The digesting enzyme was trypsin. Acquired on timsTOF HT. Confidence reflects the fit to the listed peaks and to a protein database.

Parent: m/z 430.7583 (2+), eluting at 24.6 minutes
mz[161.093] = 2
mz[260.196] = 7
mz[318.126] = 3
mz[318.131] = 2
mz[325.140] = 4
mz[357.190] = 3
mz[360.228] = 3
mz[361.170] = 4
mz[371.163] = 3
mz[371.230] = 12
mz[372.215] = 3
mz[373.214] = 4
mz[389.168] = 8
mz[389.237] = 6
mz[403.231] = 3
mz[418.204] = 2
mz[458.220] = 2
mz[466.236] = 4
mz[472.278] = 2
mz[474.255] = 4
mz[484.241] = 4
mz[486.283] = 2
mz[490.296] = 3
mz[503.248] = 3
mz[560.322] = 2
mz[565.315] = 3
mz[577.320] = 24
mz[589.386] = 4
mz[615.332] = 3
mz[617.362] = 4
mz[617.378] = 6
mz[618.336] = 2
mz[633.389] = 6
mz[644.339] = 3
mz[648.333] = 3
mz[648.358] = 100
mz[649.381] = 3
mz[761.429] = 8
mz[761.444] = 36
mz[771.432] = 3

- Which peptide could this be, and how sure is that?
  VLASTEIK
Reliability: 99%

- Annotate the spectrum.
  648.358  y6+
761.444  y7+
577.320  y5+
371.230  b4+
389.168  int(ASTE)
260.196  y2+
389.237  y3+
372.215  y3-NH3+
472.278  b5+
318.131  int(STE)

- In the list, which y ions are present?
  y2, y3, y5, y6 and y7.

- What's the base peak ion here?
  What appears at m/z 648.358 is y6+, namely the last 6 residues (ASTEIK), charge 1+.